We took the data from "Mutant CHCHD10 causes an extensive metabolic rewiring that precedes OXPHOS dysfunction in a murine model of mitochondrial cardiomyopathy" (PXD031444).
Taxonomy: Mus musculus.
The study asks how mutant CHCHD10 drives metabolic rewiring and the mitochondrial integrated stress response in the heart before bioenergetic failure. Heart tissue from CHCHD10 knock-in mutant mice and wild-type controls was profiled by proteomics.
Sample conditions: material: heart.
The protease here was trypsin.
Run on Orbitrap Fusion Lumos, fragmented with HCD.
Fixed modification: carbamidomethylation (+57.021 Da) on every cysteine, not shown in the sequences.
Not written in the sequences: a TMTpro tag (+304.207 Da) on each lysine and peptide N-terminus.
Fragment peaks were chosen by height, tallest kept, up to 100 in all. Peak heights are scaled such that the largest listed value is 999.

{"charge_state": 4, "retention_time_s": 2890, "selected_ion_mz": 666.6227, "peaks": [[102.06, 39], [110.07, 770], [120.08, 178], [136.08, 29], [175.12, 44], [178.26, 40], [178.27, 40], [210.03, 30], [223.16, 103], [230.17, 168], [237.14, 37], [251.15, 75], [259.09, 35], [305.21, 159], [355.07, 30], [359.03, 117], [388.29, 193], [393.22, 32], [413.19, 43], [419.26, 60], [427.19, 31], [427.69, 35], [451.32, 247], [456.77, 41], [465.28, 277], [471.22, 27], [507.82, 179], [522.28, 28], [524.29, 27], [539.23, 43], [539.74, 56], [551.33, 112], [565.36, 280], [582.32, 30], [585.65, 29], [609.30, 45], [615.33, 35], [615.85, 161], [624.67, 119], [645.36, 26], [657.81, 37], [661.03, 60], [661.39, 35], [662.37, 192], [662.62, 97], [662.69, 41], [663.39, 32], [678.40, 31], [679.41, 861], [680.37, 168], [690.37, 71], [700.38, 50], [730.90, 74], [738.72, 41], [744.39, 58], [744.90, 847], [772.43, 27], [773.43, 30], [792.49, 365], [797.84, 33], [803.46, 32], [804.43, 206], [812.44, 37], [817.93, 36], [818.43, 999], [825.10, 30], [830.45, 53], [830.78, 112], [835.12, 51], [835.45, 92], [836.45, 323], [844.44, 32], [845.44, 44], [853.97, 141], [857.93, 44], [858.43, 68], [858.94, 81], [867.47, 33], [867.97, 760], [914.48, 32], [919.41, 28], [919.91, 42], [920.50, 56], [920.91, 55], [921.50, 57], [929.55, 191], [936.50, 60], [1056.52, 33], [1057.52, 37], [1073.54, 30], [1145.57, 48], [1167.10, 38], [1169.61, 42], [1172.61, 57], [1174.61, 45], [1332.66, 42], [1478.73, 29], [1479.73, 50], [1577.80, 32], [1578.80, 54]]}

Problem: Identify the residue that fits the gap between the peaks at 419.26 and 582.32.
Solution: The gap amounts to 163.06; the matching residue is tyrosine (Y) at residue mass 163.06.

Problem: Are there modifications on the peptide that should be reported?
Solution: None.

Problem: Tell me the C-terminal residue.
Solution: That is lysine (K).

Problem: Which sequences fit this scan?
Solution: NYKSEEEFVHINNK
Probability correct: 99%

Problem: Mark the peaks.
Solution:
102.06 → E immonium
110.07 → H immonium
120.08 → F immonium
136.08 → Y immonium
223.16 → internal HI-CO
237.14 → internal VH
251.15 → internal HI
259.09 → internal EE
305.21 → tag ion
419.26 → b1
451.32 → y1
456.77 → y5-NH3++
465.28 → y5++
507.82 → b3++
551.33 → b4++
565.36 → y2
582.32 → b2
615.85 → b5++
624.67 → b10+++
679.41 → y3
680.37 → b6++
700.38 → b12+++
744.90 → b7++
792.49 → y4
818.43 → b8++
867.97 → b9++
929.55 → y5
936.50 → b10++